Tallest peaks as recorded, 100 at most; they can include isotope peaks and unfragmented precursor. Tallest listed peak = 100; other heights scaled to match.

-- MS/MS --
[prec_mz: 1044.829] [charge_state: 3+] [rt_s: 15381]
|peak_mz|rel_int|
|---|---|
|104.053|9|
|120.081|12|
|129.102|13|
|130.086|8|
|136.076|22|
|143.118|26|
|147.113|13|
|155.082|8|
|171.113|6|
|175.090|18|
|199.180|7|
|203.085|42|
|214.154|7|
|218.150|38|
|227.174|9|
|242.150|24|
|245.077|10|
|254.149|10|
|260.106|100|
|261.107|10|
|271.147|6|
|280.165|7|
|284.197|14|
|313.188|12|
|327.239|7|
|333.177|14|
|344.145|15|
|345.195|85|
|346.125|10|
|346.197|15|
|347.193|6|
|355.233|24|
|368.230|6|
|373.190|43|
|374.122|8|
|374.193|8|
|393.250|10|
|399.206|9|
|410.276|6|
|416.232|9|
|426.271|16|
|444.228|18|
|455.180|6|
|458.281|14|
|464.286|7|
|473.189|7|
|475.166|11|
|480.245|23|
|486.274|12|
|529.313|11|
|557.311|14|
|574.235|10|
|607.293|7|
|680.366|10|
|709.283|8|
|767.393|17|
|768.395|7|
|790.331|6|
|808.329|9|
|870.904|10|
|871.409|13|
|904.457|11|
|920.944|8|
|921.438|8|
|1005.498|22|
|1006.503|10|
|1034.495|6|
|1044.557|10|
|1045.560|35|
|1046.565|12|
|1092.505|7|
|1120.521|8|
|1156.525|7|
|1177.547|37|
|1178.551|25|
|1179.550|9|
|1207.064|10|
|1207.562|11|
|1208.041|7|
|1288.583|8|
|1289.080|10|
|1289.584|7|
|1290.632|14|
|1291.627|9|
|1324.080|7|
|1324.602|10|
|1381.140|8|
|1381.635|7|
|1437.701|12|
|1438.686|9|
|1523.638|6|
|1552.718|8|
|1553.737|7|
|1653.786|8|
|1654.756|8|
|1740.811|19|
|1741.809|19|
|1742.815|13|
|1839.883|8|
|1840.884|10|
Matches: {"MAGILAYTEDEVVSTDFLGDTHSSIFDAK": "very high"}
Modifications: none; Chemical formula: C138H210N32O49S; Monoisotopic mass: 3131.4645 Da; Explained intensity: 76%; Cleavages seen: 24 of 28; Source protein: Glyceraldehyde-3-phosphate dehydrogenase, testis-specific (GAPDHS, O14556); Species: Homo sapiens; Neutral mass: 3131.465 Da; Order taken from the database: M1-A2, E9-D10, E11-V12, S24-I25
Fragment assignments: 147.113 y1, 218.150 y2, 333.177 y3, 480.245 y4, 680.366 y6, 767.393 y7, 904.457 y8, 1005.498 y9, 1120.521 y10, 1177.547 y11, 1290.632 y12, 1437.701 y13, 1552.718 y14, 1653.786 y15, 1740.811 y16, 870.904 y16(2+), 1839.883 y17, 1034.495 y19(2+), 1156.525 y21(2+), 1207.064 y22(2+), 1288.583 y23(2+), 203.085 b2, 260.106 b3, 373.190 b4, 486.274 b5, 557.311 b6, 129.102 y1-H2O, 130.086 y1-NH3, 175.090 a2, 345.195 a4, 458.281 a5, 529.313 a6, 143.118 int. GI-CO, 171.113 int. GI, 199.180 int. IL-CO, 227.174 int. IL, 242.150 int. AGI, 245.077 int. ED, 284.197 int. GIL, 344.145 int. DEV, 346.125 int. TED, 355.233 int. AGIL, 374.122 int. EDE, 473.189 int. EDEV, 475.166 int. TEDE, 104.053 imm M, 120.081 imm F, 136.076 imm Y, 261.107 b3 M+1, 346.197 a4 M+1, 374.193 b4 M+1, 768.395 y7 M+1, 871.409 y16(2+) M+1, 1006.503 y9 M+1, 1178.551 y11 M+1, 1179.550 y11 M+2, 1207.562 y22(2+) M+1, 1289.080 y23(2+) M+1, 1289.584 y23(2+) M+2, 1291.627 y12 M+1, 1741.809 y16 M+1, 1742.815 y16 M+2, 1840.884 y17 M+1

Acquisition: Origin (species): Homo sapiens. Sample conditions: material: ejaculated spermatozoa. Precursor fragmentation: HCD.